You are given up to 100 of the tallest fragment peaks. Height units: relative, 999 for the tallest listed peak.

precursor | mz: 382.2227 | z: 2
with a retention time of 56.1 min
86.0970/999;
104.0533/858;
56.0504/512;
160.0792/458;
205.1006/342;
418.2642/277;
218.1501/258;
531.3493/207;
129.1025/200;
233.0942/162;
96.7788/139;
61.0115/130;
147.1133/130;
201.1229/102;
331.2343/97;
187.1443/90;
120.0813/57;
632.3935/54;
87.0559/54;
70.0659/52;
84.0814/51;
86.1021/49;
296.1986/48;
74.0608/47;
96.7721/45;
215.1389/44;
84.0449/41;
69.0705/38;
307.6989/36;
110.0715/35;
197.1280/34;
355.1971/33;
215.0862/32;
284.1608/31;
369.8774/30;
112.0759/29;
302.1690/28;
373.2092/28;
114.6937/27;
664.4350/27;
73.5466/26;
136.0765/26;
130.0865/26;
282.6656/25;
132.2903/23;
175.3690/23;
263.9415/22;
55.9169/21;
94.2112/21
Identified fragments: 147.1133 = y(1); 218.1501 = y(2); 331.2343 = y(3); 418.2642 = y(4); 531.3493 = y(5); 632.3935 = y(6); 233.0942 = b(2); 129.1025 = y(1)-H2O; 130.0865 = y(1)-NH3; 201.1229 = y(2)-NH3; 307.6989 = y(6)-H2O²⁺; 215.0862 = b(2)-H2O; 205.1006 = a(2); 187.1443 = int TI-CO; 197.1280 = int TI-H2O; 215.1389 = int TI; 284.1608 = int TIS-H2O; 302.1690 = int TIS; 74.0608 = immonium T; 84.0814 = immonium K-NH3; 86.0970 = immonium L/I; 104.0533 = immonium M
Candidate: MTISLAK - 99%
Modifications: none; Chemical formula: C33H62N8O10S; Calculated monoisotopic mass: 762.4310 Da; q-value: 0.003

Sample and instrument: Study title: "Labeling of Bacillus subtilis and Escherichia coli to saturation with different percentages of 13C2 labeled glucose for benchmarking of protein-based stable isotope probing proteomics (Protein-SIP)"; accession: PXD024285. Organisms in this study: Escherichia coli and Bacillus subtilis subsp. subtilis 6051-HGW. Conditions of this sample: strain: ATCC 6051; material: cells; medium: Bacillus minimal medium with glucose; treatment: glucose-2-13C labeling; dose: 0% 13C2 glucose (natural abundance). The peptides come from proteins digested with trypsin. MS2 spectra: HCD, acquired on Q Exactive Plus.